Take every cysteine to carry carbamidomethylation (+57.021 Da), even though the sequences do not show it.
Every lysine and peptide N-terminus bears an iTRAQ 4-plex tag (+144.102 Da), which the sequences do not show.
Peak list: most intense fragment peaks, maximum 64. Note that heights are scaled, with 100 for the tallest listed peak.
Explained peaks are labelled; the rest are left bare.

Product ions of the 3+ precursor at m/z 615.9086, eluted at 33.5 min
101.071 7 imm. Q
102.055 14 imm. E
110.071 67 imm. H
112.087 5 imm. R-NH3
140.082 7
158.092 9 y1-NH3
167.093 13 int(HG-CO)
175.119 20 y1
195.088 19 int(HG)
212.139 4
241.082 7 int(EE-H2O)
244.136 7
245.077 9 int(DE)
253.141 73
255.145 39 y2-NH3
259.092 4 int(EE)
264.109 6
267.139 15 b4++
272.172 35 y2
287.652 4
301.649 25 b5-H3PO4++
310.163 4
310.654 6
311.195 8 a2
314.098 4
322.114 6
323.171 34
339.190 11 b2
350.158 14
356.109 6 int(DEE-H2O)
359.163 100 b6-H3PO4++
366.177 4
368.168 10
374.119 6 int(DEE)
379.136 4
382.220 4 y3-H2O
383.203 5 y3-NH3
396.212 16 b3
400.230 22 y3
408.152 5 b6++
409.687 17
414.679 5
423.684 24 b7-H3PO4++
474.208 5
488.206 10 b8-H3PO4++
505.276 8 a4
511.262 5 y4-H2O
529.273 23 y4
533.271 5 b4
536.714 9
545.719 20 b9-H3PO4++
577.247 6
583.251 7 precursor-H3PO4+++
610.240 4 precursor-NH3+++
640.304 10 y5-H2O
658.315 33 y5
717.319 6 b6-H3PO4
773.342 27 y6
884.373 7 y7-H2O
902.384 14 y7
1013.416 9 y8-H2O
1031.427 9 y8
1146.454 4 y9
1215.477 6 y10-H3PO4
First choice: GHGHS(+79.97)DEEDEEQPR
Probability correct: 99%
Formula: C67[13C]3H105N23[15N]O33P
Monoisotopic mass: 1844.7084 Da
Mass error: -2.4 ppm
Bond coverage: 12 of 13
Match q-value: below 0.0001
From protein: DDB1- and CUL4-associated factor 8 (Dcaf8, Q8N7N5)
Position in protein: 96-109
Observed mass: 1844.704 Da
Order not fixed by the main ion series: G1-H2

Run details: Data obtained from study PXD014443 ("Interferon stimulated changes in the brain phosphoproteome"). The biological material was derived from Mus musculus. Protease used: trypsin. The measurements were made on Q Exactive.